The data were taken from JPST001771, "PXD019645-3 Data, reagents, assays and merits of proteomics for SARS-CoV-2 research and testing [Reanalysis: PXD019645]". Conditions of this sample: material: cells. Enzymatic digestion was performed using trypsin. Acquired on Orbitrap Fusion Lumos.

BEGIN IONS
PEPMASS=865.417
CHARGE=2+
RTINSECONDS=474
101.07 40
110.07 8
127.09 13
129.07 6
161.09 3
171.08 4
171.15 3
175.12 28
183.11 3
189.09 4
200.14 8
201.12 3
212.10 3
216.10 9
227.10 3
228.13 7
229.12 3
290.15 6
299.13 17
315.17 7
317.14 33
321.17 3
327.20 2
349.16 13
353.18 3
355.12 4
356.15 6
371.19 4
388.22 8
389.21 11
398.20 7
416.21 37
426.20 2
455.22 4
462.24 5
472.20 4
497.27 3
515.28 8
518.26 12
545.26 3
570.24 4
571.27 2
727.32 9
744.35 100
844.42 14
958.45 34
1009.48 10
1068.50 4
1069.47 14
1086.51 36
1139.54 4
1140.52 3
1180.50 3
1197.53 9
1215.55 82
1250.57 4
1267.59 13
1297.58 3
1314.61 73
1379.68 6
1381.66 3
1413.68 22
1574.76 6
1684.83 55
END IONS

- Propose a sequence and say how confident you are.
  TSQVVEQDVPEEVDR
Assignment confidence: 99%

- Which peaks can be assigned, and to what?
  immonium Q 101.07
a2 161.09
b2-H2O 171.08
y1 175.12
b2 189.09
int. QV-CO 200.14
int. VE-CO 201.12
int. SQ 216.10
int. PE 227.10
int. QV 228.13
int. VE 229.12
y2 290.15
b3-H2O 299.13
int. SQV 315.17
b3 317.14
int. QVV 327.20
int. PEE 356.15
a4 388.22
y3 389.21
b4-H2O 398.20
b4 416.21
int. VPEE 455.22
int. VEQD 472.20
b5-H2O 497.27
b5 515.28
y4 518.26
int. PEEVD 570.24
y6-NH3 727.32
y6 744.35
y8 958.45
y9-H2O 1068.50
y9-NH3 1069.47
y9 1086.51
y10-H2O 1197.53
y10 1215.55
y11-NH3 1297.58
y11 1314.61
y12 1413.68

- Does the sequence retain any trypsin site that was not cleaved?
  No site was missed.